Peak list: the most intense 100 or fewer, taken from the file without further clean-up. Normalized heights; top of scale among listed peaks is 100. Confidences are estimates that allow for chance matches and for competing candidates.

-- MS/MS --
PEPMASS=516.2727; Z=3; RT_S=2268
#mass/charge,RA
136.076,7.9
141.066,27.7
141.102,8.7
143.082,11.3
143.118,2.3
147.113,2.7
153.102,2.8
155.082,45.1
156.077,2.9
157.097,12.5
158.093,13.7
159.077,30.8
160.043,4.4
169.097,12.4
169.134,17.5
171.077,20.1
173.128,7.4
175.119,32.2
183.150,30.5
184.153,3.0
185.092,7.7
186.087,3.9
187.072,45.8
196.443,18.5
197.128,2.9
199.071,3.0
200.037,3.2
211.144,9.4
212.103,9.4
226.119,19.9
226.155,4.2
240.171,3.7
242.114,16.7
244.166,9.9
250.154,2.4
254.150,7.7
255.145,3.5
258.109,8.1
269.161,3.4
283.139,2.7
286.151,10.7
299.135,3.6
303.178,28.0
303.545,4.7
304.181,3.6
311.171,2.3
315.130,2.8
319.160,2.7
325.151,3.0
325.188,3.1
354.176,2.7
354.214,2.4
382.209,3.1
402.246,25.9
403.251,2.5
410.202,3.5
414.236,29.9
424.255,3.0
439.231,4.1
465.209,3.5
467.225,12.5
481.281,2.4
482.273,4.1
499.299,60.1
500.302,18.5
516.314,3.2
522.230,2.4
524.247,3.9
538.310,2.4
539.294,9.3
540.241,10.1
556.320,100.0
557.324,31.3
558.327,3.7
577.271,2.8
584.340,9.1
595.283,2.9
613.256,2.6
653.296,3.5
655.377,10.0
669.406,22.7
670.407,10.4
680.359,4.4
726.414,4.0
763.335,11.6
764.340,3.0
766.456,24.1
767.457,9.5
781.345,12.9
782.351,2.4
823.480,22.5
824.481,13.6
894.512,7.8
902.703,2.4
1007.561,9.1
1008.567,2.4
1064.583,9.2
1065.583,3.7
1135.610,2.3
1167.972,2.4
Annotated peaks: 141.102 = int PA-CO; 143.082 = int GP(ox)-CO; 155.082 = int GP; 157.097 = int VG; 158.093 = y1-NH3; 159.077 = a2; 169.097 = int PA; 169.134 = int PV-CO; 171.077 = int GP(ox); 175.119 = y1; 183.150 = int PI-CO; 184.153 = int PI-CO isotope; 185.092 = int P(ox)A; 187.072 = b2; 197.128 = int PV; 211.144 = int PI; 226.119 = int AGP; 242.114 = int AGP(ox); 250.154 = y5++; 254.150 = int GPV; 258.109 = b3; 283.139 = int GPAG; 286.151 = y3-NH3; 299.135 = int GP(ox)AG; 303.178 = y3; 304.181 = y3 isotope; 311.171 = int GPVG; 315.130 = b4; 325.188 = int GPIG; 402.246 = y4; 403.251 = y4 isotope; 410.202 = int PAGP(ox)A; 465.209 = b6-H2O; 467.225 = int PAGP(ox)AG; 482.273 = y5-NH3; 499.299 = y5; 500.302 = y5 isotope; 522.230 = b7-H2O; 539.294 = y6-NH3; 540.241 = b7; 556.320 = y6; 557.324 = y6 isotope; 558.327 = y6 2nd isotope; 653.296 = b8; 669.406 = y7; 670.407 = y7 isotope; 763.335 = b10-H2O; 764.340 = b10-H2O isotope; 766.456 = y8; 767.457 = y8 isotope; 781.345 = b10; 782.351 = b10 isotope; 823.480 = y9; 824.481 = y9 isotope; 894.512 = y10; 1007.561 = y11; 1008.567 = y11 isotope; 1064.583 = y12; 1065.583 = y12 isotope; 1135.610 = y13
First choice: GEAGPAGP(ox)AGPIGPVGAR
Probability: 0.90
Could also be: -
Calculated monoisotopic mass: 1545.7900 Da
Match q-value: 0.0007
Protein: Collagen type I alpha 1 chain (COL1A1, A0A9L0RB71)
Location: 1058-1075
Species: Equus caballus
Neutral mass: 1545.796 Da

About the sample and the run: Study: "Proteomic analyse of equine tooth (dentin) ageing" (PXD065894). Biological source: Equus caballus. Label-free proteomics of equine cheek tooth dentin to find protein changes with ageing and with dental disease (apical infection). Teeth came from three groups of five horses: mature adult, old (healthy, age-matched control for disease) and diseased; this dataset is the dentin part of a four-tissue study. Recorded for this sample: material: dentin. Digest: trypsin. Spectra were acquired on Q Exactive HF.